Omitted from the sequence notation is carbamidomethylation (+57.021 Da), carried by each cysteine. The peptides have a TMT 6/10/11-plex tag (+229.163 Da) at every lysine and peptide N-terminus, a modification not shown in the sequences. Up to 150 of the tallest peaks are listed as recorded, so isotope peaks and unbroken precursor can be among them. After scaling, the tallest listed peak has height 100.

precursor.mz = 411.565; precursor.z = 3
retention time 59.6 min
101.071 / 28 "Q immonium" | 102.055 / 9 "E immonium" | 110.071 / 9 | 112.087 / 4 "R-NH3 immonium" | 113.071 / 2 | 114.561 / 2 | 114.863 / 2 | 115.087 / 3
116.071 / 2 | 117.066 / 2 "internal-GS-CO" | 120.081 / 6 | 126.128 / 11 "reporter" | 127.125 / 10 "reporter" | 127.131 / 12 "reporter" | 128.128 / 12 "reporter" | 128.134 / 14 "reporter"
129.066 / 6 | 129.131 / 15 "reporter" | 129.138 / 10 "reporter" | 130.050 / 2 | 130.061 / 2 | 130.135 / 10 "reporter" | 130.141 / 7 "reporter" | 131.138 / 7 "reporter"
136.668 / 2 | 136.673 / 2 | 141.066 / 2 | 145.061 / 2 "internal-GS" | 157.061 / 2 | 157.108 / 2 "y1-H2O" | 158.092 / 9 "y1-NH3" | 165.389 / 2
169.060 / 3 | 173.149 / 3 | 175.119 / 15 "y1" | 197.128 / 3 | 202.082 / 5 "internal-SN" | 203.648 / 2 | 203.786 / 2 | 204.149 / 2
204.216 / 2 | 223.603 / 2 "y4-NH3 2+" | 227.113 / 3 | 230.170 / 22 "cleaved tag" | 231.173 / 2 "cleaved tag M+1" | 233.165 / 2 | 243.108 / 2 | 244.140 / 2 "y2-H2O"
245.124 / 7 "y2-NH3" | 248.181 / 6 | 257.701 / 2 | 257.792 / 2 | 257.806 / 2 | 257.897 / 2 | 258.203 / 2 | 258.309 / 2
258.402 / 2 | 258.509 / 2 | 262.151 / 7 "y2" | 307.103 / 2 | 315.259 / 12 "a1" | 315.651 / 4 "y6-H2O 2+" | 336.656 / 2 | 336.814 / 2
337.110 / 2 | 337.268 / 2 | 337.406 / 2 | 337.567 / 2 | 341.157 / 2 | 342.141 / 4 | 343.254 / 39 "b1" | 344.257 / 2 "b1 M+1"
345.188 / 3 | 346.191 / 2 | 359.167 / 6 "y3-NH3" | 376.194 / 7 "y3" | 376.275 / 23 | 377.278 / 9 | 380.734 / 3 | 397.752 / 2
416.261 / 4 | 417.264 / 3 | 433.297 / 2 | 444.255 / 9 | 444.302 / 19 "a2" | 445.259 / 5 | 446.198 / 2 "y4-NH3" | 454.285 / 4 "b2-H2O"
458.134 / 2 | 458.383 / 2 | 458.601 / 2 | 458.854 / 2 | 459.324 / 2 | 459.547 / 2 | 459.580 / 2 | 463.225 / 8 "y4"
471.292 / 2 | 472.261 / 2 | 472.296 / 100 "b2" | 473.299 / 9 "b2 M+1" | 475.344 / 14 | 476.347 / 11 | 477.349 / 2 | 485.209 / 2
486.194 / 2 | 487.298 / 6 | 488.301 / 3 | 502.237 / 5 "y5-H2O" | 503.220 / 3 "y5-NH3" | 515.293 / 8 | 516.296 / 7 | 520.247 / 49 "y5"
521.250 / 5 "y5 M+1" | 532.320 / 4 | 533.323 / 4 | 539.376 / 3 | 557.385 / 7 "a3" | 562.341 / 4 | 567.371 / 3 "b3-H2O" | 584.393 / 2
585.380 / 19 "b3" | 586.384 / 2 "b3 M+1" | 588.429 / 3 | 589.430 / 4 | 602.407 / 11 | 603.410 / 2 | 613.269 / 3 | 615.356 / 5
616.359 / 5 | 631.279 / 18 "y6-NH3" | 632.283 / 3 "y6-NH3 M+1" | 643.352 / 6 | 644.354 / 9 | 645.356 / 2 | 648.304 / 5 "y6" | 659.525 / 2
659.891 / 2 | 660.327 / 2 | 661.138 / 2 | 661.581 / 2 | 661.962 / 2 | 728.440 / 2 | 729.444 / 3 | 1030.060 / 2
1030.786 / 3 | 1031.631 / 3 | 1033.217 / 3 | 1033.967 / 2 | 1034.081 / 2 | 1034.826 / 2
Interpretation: LELQGSNSR
Posterior probability: 99%
Chemical formula: C48[13C]4H90N15[15N]O18 | Calculated mass: 1231.6724 Da | Intensity explained: 62% | Backbone bonds with an ion: 8 of 8 | Source protein: Nucleolin (Ncl, P09405) | Residues: 556-564 | Taxon: Mus musculus | Measured neutral mass: 1231.673 Da | Order not shown by the fragments: none

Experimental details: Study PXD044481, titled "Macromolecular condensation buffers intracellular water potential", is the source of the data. The specimen is from Mus musculus. Sample conditions: material: primary lung fibroblasts; tmt channels: control, hypoosmotic, hyperosmotic, low temperature, high temperature (duplicates) mixed in one run. The protease used was trypsin. The measurements used Q Exactive as the mass spectrometer and HCD for fragmentation.